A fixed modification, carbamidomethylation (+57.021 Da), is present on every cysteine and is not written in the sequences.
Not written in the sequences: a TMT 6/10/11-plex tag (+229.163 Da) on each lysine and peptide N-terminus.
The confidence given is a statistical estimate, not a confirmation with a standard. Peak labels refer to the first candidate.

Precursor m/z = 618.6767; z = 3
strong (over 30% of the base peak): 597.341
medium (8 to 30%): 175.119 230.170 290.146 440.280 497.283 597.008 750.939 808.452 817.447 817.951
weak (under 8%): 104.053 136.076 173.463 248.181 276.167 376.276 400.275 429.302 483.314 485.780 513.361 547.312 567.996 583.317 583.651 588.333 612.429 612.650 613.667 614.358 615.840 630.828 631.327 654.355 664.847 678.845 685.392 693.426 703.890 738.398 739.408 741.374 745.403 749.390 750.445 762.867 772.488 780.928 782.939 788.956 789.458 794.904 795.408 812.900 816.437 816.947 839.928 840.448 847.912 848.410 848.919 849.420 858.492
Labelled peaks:
y1: 175.119
y2: 290.146
y9^2: 654.355
y10^2: 703.890
y11^2: 739.408
b3: 547.312
b5: 749.390
b10^2: 782.939
b11^2: 840.448
y4-NH3: 745.403
y5-NH3: 858.492
b3-CH4SO: 483.314
b4-CH4SO: 614.358
b5-CH4SO: 685.392
b6-CH4SO: 816.437
p-CH4SO^3: 597.341
imm(M): 104.053
tag ion: 230.170
Suggested sequence: M[+15.9949]AVMAMVIKDDR
Confidence: 99%
PTMs: oxidation on M1 | Formula: C73[13C]8H142N18[15N]2O22S3 | Mass error: +5.6 ppm | Explained intensity: 50% | Protein match: 5'-deoxynucleotidase HDDC2 (HDDC2, Q7Z4H3) | Protein's organism: Homo sapiens | Measured neutral mass: 1853.008 Da | Order not fixed by the main ion series: M4-A5, M6-D10

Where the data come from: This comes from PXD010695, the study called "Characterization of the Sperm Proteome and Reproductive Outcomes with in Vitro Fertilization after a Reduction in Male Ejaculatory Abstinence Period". In terms of species, the sample is from Homo sapiens. The sample: material: sperm from semen; clinical group: normal. enzyme=trypsin. Instrument used: Orbitrap Fusion. Fragmentation used: HCD.